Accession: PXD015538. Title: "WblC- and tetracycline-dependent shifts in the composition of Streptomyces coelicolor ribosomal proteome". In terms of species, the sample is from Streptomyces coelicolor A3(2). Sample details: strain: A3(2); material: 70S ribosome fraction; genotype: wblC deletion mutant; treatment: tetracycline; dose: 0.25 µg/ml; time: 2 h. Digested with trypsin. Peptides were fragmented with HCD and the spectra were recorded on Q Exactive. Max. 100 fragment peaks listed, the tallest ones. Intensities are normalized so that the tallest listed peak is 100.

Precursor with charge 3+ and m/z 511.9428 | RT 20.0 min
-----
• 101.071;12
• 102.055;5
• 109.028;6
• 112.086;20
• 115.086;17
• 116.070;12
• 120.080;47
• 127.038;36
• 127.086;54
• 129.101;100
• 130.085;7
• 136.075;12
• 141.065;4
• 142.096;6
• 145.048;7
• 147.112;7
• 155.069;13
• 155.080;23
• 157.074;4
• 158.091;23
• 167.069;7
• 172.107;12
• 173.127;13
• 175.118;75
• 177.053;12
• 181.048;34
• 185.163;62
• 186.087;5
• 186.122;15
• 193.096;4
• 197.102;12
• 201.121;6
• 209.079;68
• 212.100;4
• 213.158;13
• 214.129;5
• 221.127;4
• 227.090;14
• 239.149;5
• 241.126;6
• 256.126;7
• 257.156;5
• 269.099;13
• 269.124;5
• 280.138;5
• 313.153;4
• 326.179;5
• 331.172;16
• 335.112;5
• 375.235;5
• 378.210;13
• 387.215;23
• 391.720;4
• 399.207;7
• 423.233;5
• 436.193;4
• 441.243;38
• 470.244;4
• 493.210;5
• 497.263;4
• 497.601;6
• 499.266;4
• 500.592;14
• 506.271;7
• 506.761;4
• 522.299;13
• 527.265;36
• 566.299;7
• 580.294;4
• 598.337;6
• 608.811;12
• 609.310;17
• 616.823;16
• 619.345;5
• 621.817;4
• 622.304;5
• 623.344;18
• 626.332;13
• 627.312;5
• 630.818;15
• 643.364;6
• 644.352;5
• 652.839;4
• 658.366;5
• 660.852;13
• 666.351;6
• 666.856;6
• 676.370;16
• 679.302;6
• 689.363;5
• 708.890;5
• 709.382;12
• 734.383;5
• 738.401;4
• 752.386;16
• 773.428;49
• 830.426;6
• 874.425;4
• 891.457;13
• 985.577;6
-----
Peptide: (cam)-RQGAGVRETFTVR
Confidence in the match: strong, 85%
Other candidates: none in contention
Modifications: carbamidomethylation on the N-terminus
Calculated monoisotopic mass: 1532.8172 Da
Explained intensity: 30%
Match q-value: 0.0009
Protein's organism: Streptomyces coelicolor
Precursor neutral mass: 1532.807 Da
Assignments:
- 101.071: Q immonium
- 102.055: E immonium
- 112.086: R-NH3 immonium
- 120.080: F immonium
- 158.091: y1-NH3
- 175.118: y1
- 186.087: int GAG
- 214.129: b1
- 257.156: y2-NH3
- 375.235: y3
- 391.720: b7^2
- 399.207: b3
- 470.244: b4
- 499.266: a5
- 506.271: precursor-NH3^3
- 506.761: b9^2
- 522.299: y4
- 527.265: b5
- 580.294: b10^2
- 598.337: a6
- 609.310: b6-NH3
- 621.817: b11-H2O^2
- 622.304: b11-NH3^2
- 623.344: y5
- 626.332: b6
- 630.818: b11^2
- 660.852: y12^2
- 734.383: y6-H2O
- 752.386: y6
- 891.457: y7-NH3